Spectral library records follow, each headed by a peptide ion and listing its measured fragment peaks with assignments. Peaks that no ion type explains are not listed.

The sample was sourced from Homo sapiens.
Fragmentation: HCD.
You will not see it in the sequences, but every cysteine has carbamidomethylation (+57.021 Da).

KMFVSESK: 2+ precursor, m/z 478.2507
    120.081 = 52 "imm F"
    129.102 = 999 "y1-H2O"
    130.086 = 47 "y1-NH3"
    147.113 = 54 "y1"
    187.108 = 37 "VS internal"
    216.134 = 86 "y2-H2O"
    234.145 = 422 "y2"
    243.115 = 47 "b2-NH3"
    279.117 = 49 "MF internal"
    363.186 = 53 "y3"
    450.218 = 280 "y4"
    469.739 = 60 "prec-NH3²⁺"
    531.271 = 83 "y5-H2O"
    549.285 = 67 "y5"
    696.354 = 671 "y6"
    827.392 = 609 "y7"
Assignment confidence: secure, 99%

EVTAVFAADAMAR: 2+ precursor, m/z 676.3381
    120.081 = 78 "imm F"
    143.119 = 39 "AV-CO internal"
    145.098 = 59 "TA-CO internal"
    158.093 = 67 "y1-NH3"
    171.113 = 76 "AV internal"
    173.092 = 211 "TA internal"
    175.120 = 294 "y1"
    201.123 = 370 "a2"
    211.108 = 79 "b2-H2O"
    229.120 = 172 "b2"
    254.150 = 57 "VTA-H2O internal"
    272.160 = 42 "VTA internal"
    312.156 = 391 "b3-H2O"
    383.194 = 493 "b4-H2O"
    401.202 = 84 "b4"
    448.234 = 602 "y4"
    563.263 = 169 "y5"
    634.302 = 226 "y6"
    705.334 = 476 "y7"
    852.407 = 999 "y8"
    951.475 = 287 "y9"
    1022.525 = 75 "y10"
    1123.564 = 76 "y11"
    1124.561 = 89 "y11 M+1"
Assignment confidence: secure, 99%

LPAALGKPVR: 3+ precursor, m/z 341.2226
    141.102 = 378 "PA-CO internal"
    158.092 = 59 "y1-NH3"
    169.098 = 448 "PA internal"
    169.134 = 53 "PV-CO internal"
    175.119 = 705 "y1"
    183.150 = 50 "a2"
    186.124 = 425 "y3²⁺"
    197.129 = 95 "PV internal"
    211.144 = 46 "b2"
    240.134 = 699 "PAA internal"
    274.189 = 192 "y2"
    278.680 = 57 "y5²⁺"
    303.528 = 244 "y9³⁺"
    325.225 = 180 "a4"
    335.225 = 171 "y6²⁺"
    353.221 = 94 "b4"
    354.215 = 82 "y3-NH3"
    370.743 = 249 "y7²⁺"
    371.241 = 999 "y3"
    382.245 = 88 "GKPV internal"
    406.261 = 311 "y8²⁺"
    454.790 = 353 "y9²⁺"
    499.333 = 103 "y4"
    556.357 = 927 "y5"
    669.440 = 366 "y6"
    740.479 = 532 "y7"
    811.518 = 306 "y8"
Assignment confidence: secure, 99%

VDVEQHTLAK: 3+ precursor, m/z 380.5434
    110.073 = 507 "imm H"
    129.104 = 579 "y1-H2O"
    130.088 = 281 "y1-NH3"
    147.114 = 361 "y1"
    187.110 = 999 "a2"
    200.141 = 33 "y2-H2O"
    201.126 = 171 "y2-NH3"
    215.105 = 378 "b2"
    218.153 = 199 "y2"
    229.121 = 77 "VE internal"
    239.117 = 56 "HT internal"
    331.237 = 99 "y3"
    340.200 = 37 "y6-H2O²⁺"
    340.694 = 81 "y6-NH3²⁺"
    404.722 = 205 "y7-H2O²⁺"
    413.730 = 144 "y7²⁺"
    432.287 = 185 "y4"
    463.265 = 220 "y8²⁺"
    511.773 = 66 "y9-H2O²⁺"
    512.269 = 74 "y9-NH3²⁺"
    520.778 = 273 "y9²⁺"
    551.341 = 54 "y5-H2O"
    569.348 = 225 "y5"
    679.396 = 91 "y6-H2O"
    680.383 = 133 "y6-NH3"
    697.408 = 196 "y6"
    808.440 = 91 "y7-H2O"
    809.430 = 63 "y7-NH3"
    826.451 = 383 "y7"
Assignment confidence: secure, 99%